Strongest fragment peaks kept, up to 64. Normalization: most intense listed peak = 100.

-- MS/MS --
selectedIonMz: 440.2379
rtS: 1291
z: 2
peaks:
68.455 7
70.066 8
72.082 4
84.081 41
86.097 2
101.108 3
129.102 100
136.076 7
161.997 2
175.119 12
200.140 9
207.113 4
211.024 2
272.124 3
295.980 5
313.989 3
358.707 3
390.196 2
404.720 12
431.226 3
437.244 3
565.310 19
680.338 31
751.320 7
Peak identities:
84.081	immonium K-NH3
680.338	y_6
565.310	y_5
175.119	y_1
404.720	y_7++
200.140	b_2
136.076	immonium Y
72.082	immonium V
101.108	immonium K
Sequence: AKDGAYVR
Estimated probability: 99%
Modifications: none | Elemental formula: C38H62N12O12 | Theoretical neutral mass: 878.4610 Da | Share of listed intensity explained: 47% | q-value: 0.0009 | Precursor neutral mass: 878.461 Da | Residues the ladder does not order: G4-V7

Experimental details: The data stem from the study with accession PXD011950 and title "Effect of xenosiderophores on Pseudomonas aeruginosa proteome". Biological source: Pseudomonas aeruginosa PAO1. Experimental condition: strain: PAO1; material: cell lysate; medium: iron-starvation medium. The sample was digested using trypsin. Source instrument: Q Exactive.